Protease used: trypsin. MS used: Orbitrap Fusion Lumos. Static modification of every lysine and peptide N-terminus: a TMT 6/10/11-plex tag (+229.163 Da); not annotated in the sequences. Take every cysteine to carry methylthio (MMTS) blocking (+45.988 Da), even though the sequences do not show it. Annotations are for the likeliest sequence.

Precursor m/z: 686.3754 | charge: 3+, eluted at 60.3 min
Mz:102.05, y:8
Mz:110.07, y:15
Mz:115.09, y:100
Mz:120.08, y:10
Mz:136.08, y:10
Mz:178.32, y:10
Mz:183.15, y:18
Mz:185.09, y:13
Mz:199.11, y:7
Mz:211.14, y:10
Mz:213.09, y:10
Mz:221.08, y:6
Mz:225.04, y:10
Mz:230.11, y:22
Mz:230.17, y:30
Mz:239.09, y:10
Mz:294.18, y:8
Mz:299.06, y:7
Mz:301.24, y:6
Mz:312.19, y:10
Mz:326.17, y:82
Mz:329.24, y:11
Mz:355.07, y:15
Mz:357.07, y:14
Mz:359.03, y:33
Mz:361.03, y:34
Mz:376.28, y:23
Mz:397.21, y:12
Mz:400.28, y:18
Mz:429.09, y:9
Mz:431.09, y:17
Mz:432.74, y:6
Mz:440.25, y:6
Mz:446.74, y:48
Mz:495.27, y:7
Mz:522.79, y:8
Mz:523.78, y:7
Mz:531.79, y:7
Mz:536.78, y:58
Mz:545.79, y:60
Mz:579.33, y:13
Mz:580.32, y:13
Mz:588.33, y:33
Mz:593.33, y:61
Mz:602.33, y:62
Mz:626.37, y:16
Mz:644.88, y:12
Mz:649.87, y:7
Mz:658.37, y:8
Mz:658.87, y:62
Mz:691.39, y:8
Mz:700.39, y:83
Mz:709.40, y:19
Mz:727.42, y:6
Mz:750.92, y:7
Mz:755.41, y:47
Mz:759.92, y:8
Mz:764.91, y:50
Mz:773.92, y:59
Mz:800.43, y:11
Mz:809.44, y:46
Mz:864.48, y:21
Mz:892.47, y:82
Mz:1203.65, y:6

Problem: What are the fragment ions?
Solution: immonium E 102.05 | immonium H 110.07 | int PL-CO 183.15 | int PT 199.11 | int PL 211.14 | y2-NH3 213.09 | y2 230.11 | intact tag 230.17 | int PTL-H2O 294.18 | a1 301.24 | int PTL 312.19 | y3-NH3 326.17 | b1 329.24 | b2 400.28 | y4 440.25 | b6^2 446.74 | b7^2 495.27 | b8-H2O^2 536.78 | b8^2 545.79 | b9-H2O^2 593.33 | b9^2 602.33 | b4 626.37 | b10-H2O^2 649.87 | b10^2 658.87 | b11-H2O^2 700.39 | b11^2 709.40 | a5 727.42 | b5 755.41 | b12-H2O^2 764.91 | b12^2 773.92 | b13-H2O^2 800.43 | b13^2 809.44 | a6 864.48 | b6 892.47 | b9 1203.65

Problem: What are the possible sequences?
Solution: VAPEEHPTLLTEAPLNP (prob. 99%)